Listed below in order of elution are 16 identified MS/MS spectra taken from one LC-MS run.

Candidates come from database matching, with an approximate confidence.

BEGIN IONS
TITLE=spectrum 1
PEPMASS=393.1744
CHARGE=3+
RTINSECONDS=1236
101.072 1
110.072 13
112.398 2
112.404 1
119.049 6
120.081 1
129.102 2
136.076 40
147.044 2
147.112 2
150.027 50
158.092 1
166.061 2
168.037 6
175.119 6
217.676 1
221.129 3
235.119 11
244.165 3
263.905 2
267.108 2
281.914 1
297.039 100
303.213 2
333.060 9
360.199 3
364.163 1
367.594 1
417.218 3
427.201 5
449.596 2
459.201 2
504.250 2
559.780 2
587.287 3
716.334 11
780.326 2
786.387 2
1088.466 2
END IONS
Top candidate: YPHEM[+15.9949]SGGQR (99%)
PTMs: oxidation on M5
Elemental formula: C48H72N16O17S
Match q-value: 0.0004
From protein: Oligopeptide ABC transporter ATPase (ykfD, S5ZPN4)
Position in protein: 149-158
Annotation: 175.119 = y1 | 360.199 = y3 | 417.218 = y4 | 504.250 = y5 | 780.326 = y7 | 459.201 = y8++ | 158.092 = y1-NH3 | 587.287 = y6-CH4SO | 716.334 = y7-CH4SO | 427.201 = y8-CH4SO++ | 364.163 = int. PHE | 110.072 = imm. H | 136.076 = imm. Y

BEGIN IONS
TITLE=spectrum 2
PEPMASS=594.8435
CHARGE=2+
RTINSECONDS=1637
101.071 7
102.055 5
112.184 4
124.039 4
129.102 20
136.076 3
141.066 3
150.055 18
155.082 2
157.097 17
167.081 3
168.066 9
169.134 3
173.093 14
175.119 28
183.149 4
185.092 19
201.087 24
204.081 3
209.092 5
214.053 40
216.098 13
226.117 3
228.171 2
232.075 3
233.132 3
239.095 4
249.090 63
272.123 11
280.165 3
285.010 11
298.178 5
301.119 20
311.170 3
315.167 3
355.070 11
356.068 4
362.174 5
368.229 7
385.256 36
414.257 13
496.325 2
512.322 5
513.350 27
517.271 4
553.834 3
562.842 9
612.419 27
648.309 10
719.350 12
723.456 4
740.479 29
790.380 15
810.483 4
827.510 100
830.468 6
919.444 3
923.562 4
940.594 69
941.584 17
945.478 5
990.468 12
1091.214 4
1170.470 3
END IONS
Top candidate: TM[+15.9949]ISQVKPIR (99%)
PTMs: oxidation on M2
Elemental formula: C51H93N15O15S
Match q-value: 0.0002
From protein: Thioredoxin domain-containing protein (TPE_2389, S6A1R6)
Position in protein: 183-192
Annotation: 175.119 = y1 | 385.256 = y3 | 513.350 = y4 | 612.419 = y5 | 740.479 = y6 | 827.510 = y7 | 414.257 = y7++ | 940.594 = y8 | 249.090 = b2 | 362.174 = b3 | 368.229 = y3-NH3 | 496.325 = y4-NH3 | 723.456 = y6-NH3 | 810.483 = y7-NH3 | 923.562 = y8-NH3 | 185.092 = b2-CH4SO | 298.178 = b3-CH4SO | 562.842 = prec-CH4SO++ | 216.098 = int. SQ | 228.171 = int. VK | 315.167 = int. SQV | 101.071 = imm. Q

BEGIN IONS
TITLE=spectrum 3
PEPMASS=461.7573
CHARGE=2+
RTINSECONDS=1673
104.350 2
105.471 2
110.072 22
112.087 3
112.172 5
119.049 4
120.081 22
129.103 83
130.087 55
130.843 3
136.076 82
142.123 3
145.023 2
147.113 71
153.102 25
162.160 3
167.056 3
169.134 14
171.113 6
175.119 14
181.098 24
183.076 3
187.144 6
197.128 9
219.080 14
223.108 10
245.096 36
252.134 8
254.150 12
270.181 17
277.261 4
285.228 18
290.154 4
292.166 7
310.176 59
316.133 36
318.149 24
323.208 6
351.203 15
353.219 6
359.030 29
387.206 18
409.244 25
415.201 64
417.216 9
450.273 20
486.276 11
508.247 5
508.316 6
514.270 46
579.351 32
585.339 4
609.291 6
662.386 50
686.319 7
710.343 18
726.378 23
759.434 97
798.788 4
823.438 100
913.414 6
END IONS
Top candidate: VPM[+15.9949]AVVYK (99%)
PTMs: oxidation on M3
Elemental formula: C43H71N9O11S
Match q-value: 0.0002
From protein: Protease 2 (ptrB, S5ZKZ4)
Position in protein: 468-475
Annotation: 147.113 = y1 | 310.176 = y2 | 409.244 = y3 | 508.316 = y4 | 579.351 = y5 | 726.378 = y6 | 823.438 = y7 | 197.128 = b2 | 415.201 = b4 | 514.270 = b5 | 129.103 = y1-H2O | 130.087 = y1-NH3 | 292.166 = y2-H2O | 662.386 = y6-CH4SO | 351.203 = b4-CH4SO | 450.273 = b5-CH4SO | 169.134 = a2 | 387.206 = a4 | 486.276 = a5 | 171.113 = int. AV | 219.080 = int. M[+15.9949]A | 245.096 = int. PM[+15.9949] | 270.181 = int. AVV | 316.133 = int. PM[+15.9949]A | 318.149 = int. M[+15.9949]AV | 417.216 = int. M[+15.9949]AVV | 136.076 = imm. Y

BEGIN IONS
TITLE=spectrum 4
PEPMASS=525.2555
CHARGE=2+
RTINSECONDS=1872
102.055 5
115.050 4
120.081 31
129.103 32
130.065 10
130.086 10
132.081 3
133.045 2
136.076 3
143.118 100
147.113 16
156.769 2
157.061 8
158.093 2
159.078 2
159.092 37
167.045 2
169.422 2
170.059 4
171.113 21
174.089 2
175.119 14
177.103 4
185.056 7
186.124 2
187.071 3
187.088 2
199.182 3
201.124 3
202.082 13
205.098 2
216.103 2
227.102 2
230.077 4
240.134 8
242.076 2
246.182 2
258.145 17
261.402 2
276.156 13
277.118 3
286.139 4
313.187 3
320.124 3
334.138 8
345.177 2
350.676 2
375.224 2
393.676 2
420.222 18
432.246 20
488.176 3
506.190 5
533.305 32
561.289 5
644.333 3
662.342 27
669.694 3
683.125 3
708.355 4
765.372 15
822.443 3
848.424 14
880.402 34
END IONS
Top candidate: SNWELSSAR (99%)
PTMs: none
Elemental formula: C44H68N14O16
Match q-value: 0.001
Annotation: 175.119 = y1 | 420.222 = y4 | 533.305 = y5 | 662.342 = y6 | 848.424 = y7 | 202.082 = b2 | 158.093 = y1-NH3 | 644.333 = y6-H2O | 185.056 = b2-NH3 | 174.089 = a2 | 102.055 = imm. E | 159.092 = imm. W

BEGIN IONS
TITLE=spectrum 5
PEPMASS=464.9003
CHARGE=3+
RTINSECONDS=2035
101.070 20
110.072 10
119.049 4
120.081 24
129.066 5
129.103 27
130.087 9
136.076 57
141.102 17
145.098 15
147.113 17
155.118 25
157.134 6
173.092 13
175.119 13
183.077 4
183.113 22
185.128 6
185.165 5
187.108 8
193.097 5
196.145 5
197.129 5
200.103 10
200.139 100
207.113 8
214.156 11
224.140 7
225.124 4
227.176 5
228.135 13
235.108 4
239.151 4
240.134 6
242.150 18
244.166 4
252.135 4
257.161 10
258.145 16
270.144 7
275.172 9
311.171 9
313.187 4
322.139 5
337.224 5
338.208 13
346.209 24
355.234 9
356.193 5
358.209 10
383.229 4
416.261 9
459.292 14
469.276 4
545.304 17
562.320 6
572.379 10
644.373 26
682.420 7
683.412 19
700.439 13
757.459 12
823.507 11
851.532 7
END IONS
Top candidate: YAGYTFQHLHR (90%)
PTMs: none
Elemental formula: C65H89N19O16
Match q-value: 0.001
From protein: TPR protein (TPE_2785, S5ZRD0)
Position in protein: 170-180
Annotation: 175.119 = y1 | 562.320 = y4 | 235.108 = b2 | 545.304 = y4-NH3 | 207.113 = a2 | 101.070 = imm. Q | 110.072 = imm. H | 120.081 = imm. F | 136.076 = imm. Y
Probable co-eluting peptide: NIQLLAQK, 2+, precursor 464.29. Ions: 147.113 = y1 | 228.135 = b2 | 275.172 = y2 | 346.209 = y3 | 356.193 = b3 | 459.292 = y4 | 469.276 = b4 | 572.379 = y5 | 700.439 = y6

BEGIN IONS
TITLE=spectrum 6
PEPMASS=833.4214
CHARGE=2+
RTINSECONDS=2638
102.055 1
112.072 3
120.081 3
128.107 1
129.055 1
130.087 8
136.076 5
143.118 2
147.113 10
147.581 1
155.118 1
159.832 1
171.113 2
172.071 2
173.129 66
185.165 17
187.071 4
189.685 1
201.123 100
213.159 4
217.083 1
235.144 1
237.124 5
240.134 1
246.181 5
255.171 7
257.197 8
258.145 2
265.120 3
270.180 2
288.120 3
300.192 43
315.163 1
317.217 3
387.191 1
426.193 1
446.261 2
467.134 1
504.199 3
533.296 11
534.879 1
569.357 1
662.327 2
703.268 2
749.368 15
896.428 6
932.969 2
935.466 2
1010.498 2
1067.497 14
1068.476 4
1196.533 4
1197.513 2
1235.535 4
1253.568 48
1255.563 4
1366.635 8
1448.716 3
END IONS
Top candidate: SIVIGEGNFSESEAVK (99%)
PTMs: none
Elemental formula: C72H116N18O27
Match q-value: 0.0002
From protein: Zn-dependent protease (TPE_1903, S5ZP27)
Position in protein: 330-345
Annotation: 147.113 = y1 | 246.181 = y2 | 317.217 = y3 | 446.261 = y4 | 533.296 = y5 | 662.327 = y6 | 749.368 = y7 | 896.428 = y8 | 1067.497 = y10 | 1196.533 = y11 | 1253.568 = y12 | 1366.635 = y13 | 201.123 = b2 | 300.192 = b3 | 130.087 = y1-NH3 | 1235.535 = y12-H2O | 173.129 = a2 | 143.118 = int. IG-CO | 171.113 = int. IG | 172.071 = int. GN | 185.165 = int. IV-CO | 187.071 = int. GE | 213.159 = int. IV | 217.083 = int. SE | 270.180 = int. VIG | 288.120 = int. SEA | 102.055 = imm. E | 120.081 = imm. F

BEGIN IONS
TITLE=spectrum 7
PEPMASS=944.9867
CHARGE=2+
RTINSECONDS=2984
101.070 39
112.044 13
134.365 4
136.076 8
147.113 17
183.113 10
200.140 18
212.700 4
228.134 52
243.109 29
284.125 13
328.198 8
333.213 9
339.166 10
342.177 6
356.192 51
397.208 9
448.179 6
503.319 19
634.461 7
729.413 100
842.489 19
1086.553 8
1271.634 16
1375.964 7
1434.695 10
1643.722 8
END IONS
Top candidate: INQVYNADELPEGLSVK (99%)
PTMs: none
Elemental formula: C83H133N21O29
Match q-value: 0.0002
From protein: Putative RND superfamilyresistance-nodulation-cell division antibiotic:proton (H+) (TPE_2751, S6A2A8)
Position in protein: 529-545
Annotation: 147.113 = y1 | 333.213 = y3 | 503.319 = y5 | 729.413 = y7 | 842.489 = y8 | 1086.553 = y10 | 1271.634 = y12 | 1434.695 = y13 | 228.134 = b2 | 356.192 = b3 | 339.166 = b3-NH3 | 200.140 = a2 | 328.198 = a3 | 243.109 = int. NQ | 284.125 = int. PEG | 342.177 = int. NQV | 397.208 = int. LPEG | 101.070 = imm. Q | 136.076 = imm. Y

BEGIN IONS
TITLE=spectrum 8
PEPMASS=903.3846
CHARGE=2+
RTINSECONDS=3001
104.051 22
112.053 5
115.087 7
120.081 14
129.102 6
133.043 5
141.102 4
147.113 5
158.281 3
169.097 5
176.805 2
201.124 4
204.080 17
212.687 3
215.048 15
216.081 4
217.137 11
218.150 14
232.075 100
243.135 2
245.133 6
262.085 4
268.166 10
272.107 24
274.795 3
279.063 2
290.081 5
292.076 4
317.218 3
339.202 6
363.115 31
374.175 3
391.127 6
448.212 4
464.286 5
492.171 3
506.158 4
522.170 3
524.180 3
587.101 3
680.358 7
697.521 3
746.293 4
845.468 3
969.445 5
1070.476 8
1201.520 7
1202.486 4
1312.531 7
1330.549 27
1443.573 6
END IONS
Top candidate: AC[+57.0215]MIEMTC[+57.0215]ETDFVAK (99%)
PTMs: carbamidomethylation on C2 and carbamidomethylation on C8
Elemental formula: C74H120N18O26S4
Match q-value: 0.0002
From protein: Elongation factor Ts (tsf, S6A8Y3)
Position in protein: 70-84
Annotation: 147.113 = y1 | 218.150 = y2 | 317.218 = y3 | 464.286 = y4 | 680.358 = y6 | 969.445 = y8 | 1070.476 = y9 | 1201.520 = y10 | 1330.549 = y11 | 232.075 = b2 | 363.115 = b3 | 129.102 = y1-H2O | 201.124 = y2-NH3 | 1312.531 = y11-H2O | 204.080 = a2 | 217.137 = int. MI-CO | 243.135 = int. IE | 245.133 = int. MI | 262.085 = int. TC[+57.0215] | 290.081 = int. C[+57.0215]E | 292.076 = int. C[+57.0215]M | 374.175 = int. MIE | 391.127 = int. TC[+57.0215]E | 492.171 = int. TC[+57.0215]ET | 506.158 = int. C[+57.0215]ETD | 522.170 = int. EMTC[+57.0215] | 104.051 = imm. M | 120.081 = imm. F | 133.043 = imm. C(cam)

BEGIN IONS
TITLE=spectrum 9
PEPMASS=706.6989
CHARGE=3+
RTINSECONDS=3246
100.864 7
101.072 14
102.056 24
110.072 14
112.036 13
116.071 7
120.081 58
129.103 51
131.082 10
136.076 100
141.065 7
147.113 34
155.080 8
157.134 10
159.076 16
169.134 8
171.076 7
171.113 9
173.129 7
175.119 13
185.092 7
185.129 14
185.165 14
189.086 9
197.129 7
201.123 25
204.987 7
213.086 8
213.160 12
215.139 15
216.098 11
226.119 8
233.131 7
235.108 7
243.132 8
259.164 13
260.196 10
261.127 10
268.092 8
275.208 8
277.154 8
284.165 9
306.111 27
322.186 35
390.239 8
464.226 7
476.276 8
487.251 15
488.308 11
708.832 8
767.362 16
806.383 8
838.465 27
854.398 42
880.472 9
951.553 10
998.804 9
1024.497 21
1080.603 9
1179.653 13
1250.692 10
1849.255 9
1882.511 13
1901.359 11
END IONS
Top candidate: TGM[+15.9949]LATNYAVELSAEYLKK (99%)
PTMs: oxidation on M3
Elemental formula: C94H152N22O31S
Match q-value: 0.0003
From protein: pyridoxal kinase (thiD, S6A379)
Position in protein: 78-96
Annotation: 147.113 = y1 | 275.208 = y2 | 838.465 = y7 | 951.553 = y8 | 476.276 = y8++ | 1080.603 = y9 | 1179.653 = y10 | 1250.692 = y11 | 159.076 = b2 | 306.111 = b3 | 129.103 = y1-H2O | 141.065 = b2-H2O | 131.082 = a2 | 102.056 = imm. E | 136.076 = imm. Y

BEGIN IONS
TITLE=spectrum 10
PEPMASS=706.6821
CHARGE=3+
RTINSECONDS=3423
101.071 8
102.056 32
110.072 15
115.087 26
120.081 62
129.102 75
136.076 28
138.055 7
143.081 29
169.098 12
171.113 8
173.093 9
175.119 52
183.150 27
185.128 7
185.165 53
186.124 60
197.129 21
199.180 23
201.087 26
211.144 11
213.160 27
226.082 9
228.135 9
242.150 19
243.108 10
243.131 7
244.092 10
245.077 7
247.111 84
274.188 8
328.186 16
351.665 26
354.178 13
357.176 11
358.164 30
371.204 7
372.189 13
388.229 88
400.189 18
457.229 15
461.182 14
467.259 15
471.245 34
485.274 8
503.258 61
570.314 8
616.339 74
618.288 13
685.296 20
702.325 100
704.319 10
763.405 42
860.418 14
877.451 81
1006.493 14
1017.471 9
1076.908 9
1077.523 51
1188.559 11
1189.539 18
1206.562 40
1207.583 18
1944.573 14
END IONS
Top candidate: AAVAM[+15.9949]QNPLEAENFLDNVR (99%)
PTMs: oxidation on M5
Elemental formula: C90H144N26O31S
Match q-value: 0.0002
From protein: DUF2764 family protein (TPE_1504, S6A8K7)
Position in protein: 110-128
Annotation: 175.119 = y1 | 274.188 = y2 | 388.229 = y3 | 503.258 = y4 | 616.339 = y5 | 763.405 = y6 | 877.451 = y7 | 1006.493 = y8 | 1077.523 = y9 | 1206.562 = y10 | 143.081 = b2 | 242.150 = b3 | 702.325 = b7 | 371.204 = y3-NH3 | 243.131 = y4-H2O++ | 860.418 = y7-NH3 | 1188.559 = y10-H2O | 1189.539 = y10-NH3 | 685.296 = b7-NH3 | 115.087 = a2 | 171.113 = int. AV | 173.093 = int. EA-CO | 183.150 = int. PL-CO | 201.087 = int. EA | 211.144 = int. PL | 226.082 = int. EN-H2O | 243.108 = int. QN | 244.092 = int. EN | 461.182 = int. AM[+15.9949]QN | 101.071 = imm. Q | 102.056 = imm. E | 120.081 = imm. F

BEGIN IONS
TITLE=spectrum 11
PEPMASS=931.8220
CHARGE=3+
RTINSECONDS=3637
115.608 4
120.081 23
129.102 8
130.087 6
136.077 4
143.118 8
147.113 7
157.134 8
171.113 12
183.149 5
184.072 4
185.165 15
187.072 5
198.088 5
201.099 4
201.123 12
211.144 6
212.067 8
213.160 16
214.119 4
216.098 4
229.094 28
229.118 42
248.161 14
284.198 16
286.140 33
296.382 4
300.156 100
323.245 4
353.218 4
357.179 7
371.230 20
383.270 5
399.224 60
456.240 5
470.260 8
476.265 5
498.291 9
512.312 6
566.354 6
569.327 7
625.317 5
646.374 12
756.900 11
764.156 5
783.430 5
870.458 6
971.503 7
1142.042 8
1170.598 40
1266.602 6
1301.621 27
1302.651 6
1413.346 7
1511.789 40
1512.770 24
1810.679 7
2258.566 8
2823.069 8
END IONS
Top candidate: IDAVIVALGNDSNPLMAQTSHGLEVTK (99%)
PTMs: none
Elemental formula: C120H201N33O41S
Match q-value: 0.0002
From protein: Oxidoreductase (gltA, S5ZM04)
Position in protein: 428-454
Annotation: 147.113 = y1 | 248.161 = y2 | 476.265 = y4 | 646.374 = y6 | 783.430 = y7 | 870.458 = y8 | 971.503 = y9 | 1170.598 = y11 | 1511.789 = y14 | 229.118 = b2 | 300.156 = b3 | 399.224 = b4 | 512.312 = b5 | 129.102 = y1-H2O | 130.087 = y1-NH3 | 201.123 = a2 | 371.230 = a4 | 143.118 = int. AV-CO | 171.113 = int. AV | 183.149 = int. PL-CO | 185.165 = int. VI-CO | 187.072 = int. DA | 211.144 = int. PL | 213.160 = int. VI | 284.198 = int. AVI | 286.140 = int. DAV

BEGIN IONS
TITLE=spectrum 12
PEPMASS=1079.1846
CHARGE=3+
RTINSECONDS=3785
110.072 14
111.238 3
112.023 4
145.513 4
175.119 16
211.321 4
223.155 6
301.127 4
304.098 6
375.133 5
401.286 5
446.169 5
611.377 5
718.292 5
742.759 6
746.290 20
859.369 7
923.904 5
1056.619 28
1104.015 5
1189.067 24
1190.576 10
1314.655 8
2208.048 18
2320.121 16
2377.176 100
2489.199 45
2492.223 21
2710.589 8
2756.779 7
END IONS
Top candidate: DMGAAYHIGIMTGTVSQSEDDLRGAEELIR (90%)
PTMs: none
Elemental formula: C135H219N39O49S2
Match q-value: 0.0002
From protein: Lipoprotein (TPE_2481, S6A1W7)
Position in protein: 35-64
Annotation: 175.119 = y1 | 401.286 = y3 | 1056.619 = y9 | 1104.015 = y20++ | 2320.121 = y21 | 2377.176 = y22 | 1189.067 = y22++ | 304.098 = b3 | 375.133 = b4 | 446.169 = b5 | 746.290 = b7 | 859.369 = b8 | 718.292 = a7 | 301.127 = int. YH | 110.072 = imm. H

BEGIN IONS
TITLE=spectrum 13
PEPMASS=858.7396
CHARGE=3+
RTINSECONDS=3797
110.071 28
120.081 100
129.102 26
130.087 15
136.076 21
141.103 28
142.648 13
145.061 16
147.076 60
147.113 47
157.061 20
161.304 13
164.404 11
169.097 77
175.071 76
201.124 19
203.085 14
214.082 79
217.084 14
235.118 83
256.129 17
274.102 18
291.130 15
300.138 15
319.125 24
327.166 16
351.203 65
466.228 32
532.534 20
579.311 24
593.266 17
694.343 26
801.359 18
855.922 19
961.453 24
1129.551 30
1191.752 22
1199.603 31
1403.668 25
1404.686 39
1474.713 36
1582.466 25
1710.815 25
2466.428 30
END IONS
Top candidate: SSGSPAMFTPHAGFASTFVDIDGFK (90%)
PTMs: none
Elemental formula: C117H168N28O36S
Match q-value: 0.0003
From protein: OmpA protein (TPE_0484, S5ZSC2)
Position in protein: 204-228
Annotation: 147.113 = y1 | 351.203 = y3 | 466.228 = y4 | 579.311 = y5 | 694.343 = y6 | 1199.603 = y11 | 1403.668 = y13 | 1474.713 = y14 | 175.071 = b2 | 319.125 = b4 | 129.102 = y1-H2O | 130.087 = y1-NH3 | 157.061 = b2-H2O | 214.082 = b3-H2O | 147.076 = a2 | 291.130 = a4 | 141.103 = int. PA-CO | 145.061 = int. SG | 169.097 = int. PA | 203.085 = int. AM | 235.118 = int. PH | 256.129 = int. SPA | 300.138 = int. PAM | 110.071 = imm. H | 120.081 = imm. F

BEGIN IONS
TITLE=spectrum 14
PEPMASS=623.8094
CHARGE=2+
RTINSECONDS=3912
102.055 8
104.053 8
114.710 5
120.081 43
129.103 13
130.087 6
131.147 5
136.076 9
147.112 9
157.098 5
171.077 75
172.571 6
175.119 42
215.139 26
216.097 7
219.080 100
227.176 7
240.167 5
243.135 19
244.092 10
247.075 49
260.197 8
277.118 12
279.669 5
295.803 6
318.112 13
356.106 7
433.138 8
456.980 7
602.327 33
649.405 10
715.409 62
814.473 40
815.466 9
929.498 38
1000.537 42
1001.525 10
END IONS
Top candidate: DMADVINALER (99%)
PTMs: none
Elemental formula: C51H87N15O19S
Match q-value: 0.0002
From protein: TPR domain-containing protein (TPE_2396, S5ZWS9)
Position in protein: 430-440
Annotation: 175.119 = y1 | 602.327 = y5 | 715.409 = y6 | 814.473 = y7 | 929.498 = y8 | 1000.537 = y9 | 247.075 = b2 | 318.112 = b3 | 433.138 = b4 | 219.080 = a2 | 215.139 = int. LE-CO | 243.135 = int. LE | 102.055 = imm. E | 104.053 = imm. M

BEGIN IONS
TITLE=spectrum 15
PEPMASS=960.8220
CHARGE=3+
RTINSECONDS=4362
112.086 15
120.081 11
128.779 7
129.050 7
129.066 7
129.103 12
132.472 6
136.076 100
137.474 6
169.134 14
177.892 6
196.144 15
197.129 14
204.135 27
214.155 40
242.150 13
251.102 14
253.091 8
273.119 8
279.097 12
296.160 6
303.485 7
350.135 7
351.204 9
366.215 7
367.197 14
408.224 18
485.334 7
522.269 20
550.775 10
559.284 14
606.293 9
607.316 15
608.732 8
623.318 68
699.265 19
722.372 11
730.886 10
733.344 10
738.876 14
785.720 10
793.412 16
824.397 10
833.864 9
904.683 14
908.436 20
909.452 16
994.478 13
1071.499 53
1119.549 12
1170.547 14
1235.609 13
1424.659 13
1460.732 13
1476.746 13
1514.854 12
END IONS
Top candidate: QIAAVGIHDETLLDYAVYDAVTNGFGK (90%)
PTMs: none
Elemental formula: C130H198N32O42
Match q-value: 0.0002
From protein: Nucleotidyl transferase domain-containing protein (TPE_0728, S6A852)
Position in protein: 21-47
Annotation: 204.135 = y2 | 351.204 = y3 | 408.224 = y4 | 522.269 = y5 | 623.318 = y6 | 722.372 = y7 | 793.412 = y8 | 908.436 = y9 | 1071.499 = y10 | 242.150 = b2 | 1476.746 = b14 | 738.876 = b14++ | 129.103 = y1-H2O | 606.293 = y6-NH3 | 296.160 = b3-NH3 | 366.215 = b4-H2O | 367.197 = b4-NH3 | 559.284 = b11-H2O++ | 214.155 = a2 | 251.102 = int. DY-CO | 253.091 = int. HD | 273.119 = int. TNG | 279.097 = int. DY | 350.135 = int. DYA | 120.081 = imm. F | 136.076 = imm. Y

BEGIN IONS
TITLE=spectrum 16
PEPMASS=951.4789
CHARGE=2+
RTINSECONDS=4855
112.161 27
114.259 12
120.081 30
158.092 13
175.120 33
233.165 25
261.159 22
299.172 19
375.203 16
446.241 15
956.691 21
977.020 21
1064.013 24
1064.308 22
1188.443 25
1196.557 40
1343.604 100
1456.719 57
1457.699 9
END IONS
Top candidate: LFNALFEEMEYNILR (90%)
PTMs: none
Elemental formula: C88H132N20O25S
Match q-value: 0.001
From protein: Polyribonucleotide nucleotidyltransferase (pnp, S6A3D1)
Position in protein: 291-305
Annotation: 175.120 = y1 | 1196.557 = y9 | 1456.719 = y11 | 261.159 = b2 | 375.203 = b3 | 446.241 = b4 | 158.092 = y1-NH3 | 233.165 = a2 | 299.172 = int. NAL | 120.081 = imm. F

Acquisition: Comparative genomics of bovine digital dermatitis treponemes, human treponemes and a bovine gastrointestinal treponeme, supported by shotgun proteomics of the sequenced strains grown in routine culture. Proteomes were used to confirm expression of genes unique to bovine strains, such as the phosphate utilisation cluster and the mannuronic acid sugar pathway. Sample conditions: organism: Treponema pedis; material: cell pellet. Digestion protease: trypsin. Measured on Q Exactive.